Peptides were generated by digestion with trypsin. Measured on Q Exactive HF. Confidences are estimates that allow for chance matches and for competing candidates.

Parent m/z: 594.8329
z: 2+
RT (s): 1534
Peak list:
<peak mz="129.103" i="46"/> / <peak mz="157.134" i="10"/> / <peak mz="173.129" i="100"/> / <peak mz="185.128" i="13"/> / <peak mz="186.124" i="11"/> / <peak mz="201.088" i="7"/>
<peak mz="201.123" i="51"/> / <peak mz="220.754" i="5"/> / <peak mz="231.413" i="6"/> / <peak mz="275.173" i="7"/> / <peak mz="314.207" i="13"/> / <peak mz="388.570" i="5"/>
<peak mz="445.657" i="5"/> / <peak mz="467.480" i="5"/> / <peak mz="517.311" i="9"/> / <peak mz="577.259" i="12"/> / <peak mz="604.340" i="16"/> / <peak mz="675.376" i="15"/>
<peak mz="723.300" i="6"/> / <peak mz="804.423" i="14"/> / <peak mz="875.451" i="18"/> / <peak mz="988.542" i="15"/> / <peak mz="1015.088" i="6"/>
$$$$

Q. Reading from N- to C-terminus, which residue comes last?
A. Lysine [K].

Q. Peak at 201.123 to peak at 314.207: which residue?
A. A residue mass of 113.084, that of leucine or isoleucine (L/I), matches the observed gap of 113.084.

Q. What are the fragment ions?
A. 275.173 = y3; 517.311 = y6; 604.340 = y7; 675.376 = y8; 804.423 = y9; 875.451 = y10; 988.542 = y11; 201.123 = b2; 314.207 = b3; 129.103 = y1-H2O; 186.124 = y2-H2O; 173.129 = a2; 157.134 = int(LA-CO); 185.128 = int(LA); 201.088 = int(AE)

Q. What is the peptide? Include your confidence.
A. TVLAEASGGKAGK
Posterior probability: 99%
Other candidates: none close